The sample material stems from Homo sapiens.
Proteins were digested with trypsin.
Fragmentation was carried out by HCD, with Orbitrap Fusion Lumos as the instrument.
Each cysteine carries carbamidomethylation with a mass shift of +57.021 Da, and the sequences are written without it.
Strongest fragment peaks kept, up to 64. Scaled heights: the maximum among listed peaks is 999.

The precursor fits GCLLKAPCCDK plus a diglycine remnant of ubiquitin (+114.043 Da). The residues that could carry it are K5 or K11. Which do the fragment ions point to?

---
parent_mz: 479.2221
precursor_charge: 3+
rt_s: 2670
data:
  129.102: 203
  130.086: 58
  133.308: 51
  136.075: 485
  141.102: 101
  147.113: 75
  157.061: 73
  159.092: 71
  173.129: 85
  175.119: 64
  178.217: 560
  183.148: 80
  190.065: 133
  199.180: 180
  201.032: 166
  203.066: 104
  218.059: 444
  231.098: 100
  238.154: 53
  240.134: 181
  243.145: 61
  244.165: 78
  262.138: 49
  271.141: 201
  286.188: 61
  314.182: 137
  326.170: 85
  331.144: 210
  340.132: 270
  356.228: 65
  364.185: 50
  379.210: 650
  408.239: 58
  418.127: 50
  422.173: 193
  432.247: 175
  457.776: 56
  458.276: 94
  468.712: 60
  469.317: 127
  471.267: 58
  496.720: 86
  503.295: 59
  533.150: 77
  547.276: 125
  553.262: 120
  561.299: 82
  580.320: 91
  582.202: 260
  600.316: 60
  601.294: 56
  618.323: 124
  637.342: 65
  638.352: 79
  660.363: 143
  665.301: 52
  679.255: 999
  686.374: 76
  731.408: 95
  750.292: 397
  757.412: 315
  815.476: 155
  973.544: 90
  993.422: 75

Judged by b(6)++ at 379.210, y(5) at 679.255 and y(6) at 750.292, the fit is to K5 and not to K11. The modified residue is K5: GCLLK[GG]APCCDK.

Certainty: near certain
Peak assignments: 679.255 is y(5), 379.210 is b(6)++, 218.059 is b(2), 750.292 is y(6), 757.412 is b(6), 340.132 is y(5)++, 582.202 is y(4), 331.144 is b(3), 129.102 is y(1)-H2O, 422.173 is y(3), 314.182 is int K[GG]A, 190.065 is a(2), 469.317 is int LLK[GG], 553.262 is y(8)++, 496.720 is y(7)++, 533.150 is int PCCD, 686.374 is b(5), 147.113 is y(1), 356.228 is int LK[GG], 286.188 is int K[GG]A-CO, 130.086 is y(1)-NH3, 601.294 is y(9)-NH3++, 262.138 is y(2)